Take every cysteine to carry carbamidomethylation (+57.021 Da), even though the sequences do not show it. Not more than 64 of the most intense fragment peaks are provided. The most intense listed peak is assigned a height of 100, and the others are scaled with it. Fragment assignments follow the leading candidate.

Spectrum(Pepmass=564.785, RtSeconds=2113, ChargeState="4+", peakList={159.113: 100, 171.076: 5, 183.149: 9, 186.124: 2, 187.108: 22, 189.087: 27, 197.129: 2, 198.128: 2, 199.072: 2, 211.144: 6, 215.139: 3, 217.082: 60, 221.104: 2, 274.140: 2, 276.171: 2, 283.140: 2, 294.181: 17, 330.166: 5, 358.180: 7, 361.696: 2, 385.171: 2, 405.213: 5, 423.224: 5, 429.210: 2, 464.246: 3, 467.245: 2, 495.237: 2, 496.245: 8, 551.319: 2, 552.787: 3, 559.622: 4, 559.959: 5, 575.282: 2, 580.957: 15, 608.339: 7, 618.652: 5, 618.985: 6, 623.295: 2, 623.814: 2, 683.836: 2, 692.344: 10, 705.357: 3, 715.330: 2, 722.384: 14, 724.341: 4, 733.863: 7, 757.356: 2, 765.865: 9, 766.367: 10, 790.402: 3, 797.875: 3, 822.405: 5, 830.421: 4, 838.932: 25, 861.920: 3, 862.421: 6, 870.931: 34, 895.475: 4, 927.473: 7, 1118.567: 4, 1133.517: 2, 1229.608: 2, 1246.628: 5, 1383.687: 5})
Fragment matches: {"159.113": "a2", "183.149": "int LP-CO", "186.124": "int GK", "187.108": "b2", "189.087": "int SE-CO", "199.072": "int SE-H2O", "211.144": "int LP", "217.082": "int SE", "274.140": "b3", "276.171": "y2-H2O", "294.181": "y2", "330.166": "int SEL", "358.180": "int PIM(ox)", "361.696": "y6^2", "385.171": "b4-H2O", "405.213": "y3-H2O", "423.224": "y3", "429.210": "int NGKE", "495.237": "int PIM(ox)H", "551.319": "y4", "580.957": "y14^3", "608.339": "y5", "618.652": "y15^3", "618.985": "y15^3+i", "623.295": "int PIM(ox)HQ", "623.814": "y10^2", "683.836": "y11-NH3^2", "692.344": "y11^2", "705.357": "y6-NH3", "722.384": "y6", "733.863": "y12-CH4SO^2", "757.356": "y12-NH3^2", "765.865": "y12^2", "766.367": "y12^2+i", "790.402": "y13-CH4SO^2", "822.405": "y13^2", "838.932": "y14-CH4SO^2", "861.920": "y14-H2O^2", "862.421": "y14-NH3^2", "870.931": "y14^2", "895.475": "y15-CH4SO^2", "927.473": "y15^2", "1118.567": "y9", "1246.628": "y10", "1383.687": "y11"}
Call: SVSELPIM(ox)HQD(-h2o)WLNGKEFK (strong)
Modifications: oxidation on M8 and dehydration on D11
Formula: C102H154N26O30S
Monoisotopic mass: 2255.1045 Da
Bonds covered: 14 of 18
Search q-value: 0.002

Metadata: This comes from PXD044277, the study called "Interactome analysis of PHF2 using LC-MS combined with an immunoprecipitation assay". The specimen is from Homo sapiens. Recorded for this sample: strain: HepG2; material: cells; genotype: overexpression of Flag/SBP-tagged PHF2; extract: anti-Flag affinity pull-down; treatment: bait: Flag/SBP-PHF2. Peptides were generated by digestion with trypsin. These are HCD spectra acquired on Q Exactive.